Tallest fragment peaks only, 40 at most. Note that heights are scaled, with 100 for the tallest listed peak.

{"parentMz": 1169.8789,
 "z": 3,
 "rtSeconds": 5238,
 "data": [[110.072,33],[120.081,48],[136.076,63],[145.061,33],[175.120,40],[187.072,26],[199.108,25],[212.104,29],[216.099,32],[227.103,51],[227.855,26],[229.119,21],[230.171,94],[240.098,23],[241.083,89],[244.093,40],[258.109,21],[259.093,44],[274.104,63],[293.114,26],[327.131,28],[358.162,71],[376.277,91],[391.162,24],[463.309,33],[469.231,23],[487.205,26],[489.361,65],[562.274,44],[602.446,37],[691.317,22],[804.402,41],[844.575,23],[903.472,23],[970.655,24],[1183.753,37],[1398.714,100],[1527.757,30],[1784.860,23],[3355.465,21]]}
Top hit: SGEYEQAIQDFDQVLQEEPNNGLVLEHYSR
Posterior probability: 0.90
Elemental formula: C152H227N41O55 | Calculated mass: 3506.6226 Da | Error: -2.2 ppm | Bonds covered: 10 of 29 | Source protein: LD25575p (P58IPK, Q9VHA8) | Position in protein: 124-153 | Taxon: Drosophila melanogaster | Residues the ladder does not order: S1-G2, Y4-L15, Q16-E17, P19-L23, H27-S29
Fragment assignments:
175.120	y1
562.274	y4
691.317	y5
804.402	y6
903.472	y7
1398.714	y12
1527.757	y13
1784.860	y15
145.061	b2
274.104	b3
391.162	internal QDF
110.072	H immonium
120.081	F immonium
136.076	Y immonium

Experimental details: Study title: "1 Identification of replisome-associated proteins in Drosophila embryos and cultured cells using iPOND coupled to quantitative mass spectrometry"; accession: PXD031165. The sample originates from Drosophila melanogaster. Experimental condition: extract: iPOND streptavidin pull-down of EdU-labelled nascent chromatin; multiplexed conditions: EdU pulse and thymidine chase replicates. Enzyme used for proteolysis: trypsin. These are HCD spectra.